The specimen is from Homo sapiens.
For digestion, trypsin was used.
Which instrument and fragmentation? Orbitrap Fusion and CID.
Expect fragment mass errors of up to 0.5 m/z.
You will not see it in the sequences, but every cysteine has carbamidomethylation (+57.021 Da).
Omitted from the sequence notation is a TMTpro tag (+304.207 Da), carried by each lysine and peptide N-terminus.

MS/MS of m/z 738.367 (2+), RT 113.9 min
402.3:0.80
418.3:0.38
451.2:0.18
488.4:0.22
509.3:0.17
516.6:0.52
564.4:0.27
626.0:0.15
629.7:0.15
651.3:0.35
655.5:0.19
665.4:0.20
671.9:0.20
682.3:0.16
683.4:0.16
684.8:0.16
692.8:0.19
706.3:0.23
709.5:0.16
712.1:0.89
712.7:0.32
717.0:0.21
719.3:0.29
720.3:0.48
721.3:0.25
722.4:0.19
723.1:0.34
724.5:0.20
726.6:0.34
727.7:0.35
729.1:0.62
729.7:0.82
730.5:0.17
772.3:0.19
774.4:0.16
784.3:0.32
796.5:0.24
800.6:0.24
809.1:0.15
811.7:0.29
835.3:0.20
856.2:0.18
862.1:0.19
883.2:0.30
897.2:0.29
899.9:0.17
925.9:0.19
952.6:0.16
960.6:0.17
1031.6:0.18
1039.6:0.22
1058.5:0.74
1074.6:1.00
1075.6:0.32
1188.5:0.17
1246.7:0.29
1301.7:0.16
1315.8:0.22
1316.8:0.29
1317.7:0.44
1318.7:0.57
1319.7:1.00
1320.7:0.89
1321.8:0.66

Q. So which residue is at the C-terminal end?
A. It is arginine (R).

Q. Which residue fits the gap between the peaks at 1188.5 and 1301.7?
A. Peak-to-peak difference 113.2; matches leucine or isoleucine (L/I), residue mass 113.1.

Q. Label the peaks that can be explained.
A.
mz,ion
402.3,y3
1058.5,y8
418.3,b1
665.4,b3
796.5,b4
1074.6,b6
1188.5,b7
1301.7,b8
729.7,precursor-18(2+)
1075.6,b6 isotope

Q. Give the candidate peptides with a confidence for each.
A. ICSMYDNLR (fairly high)

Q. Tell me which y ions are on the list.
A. y3 and y8.

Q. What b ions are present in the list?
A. b1, b3, b4, b6, b7 and b8.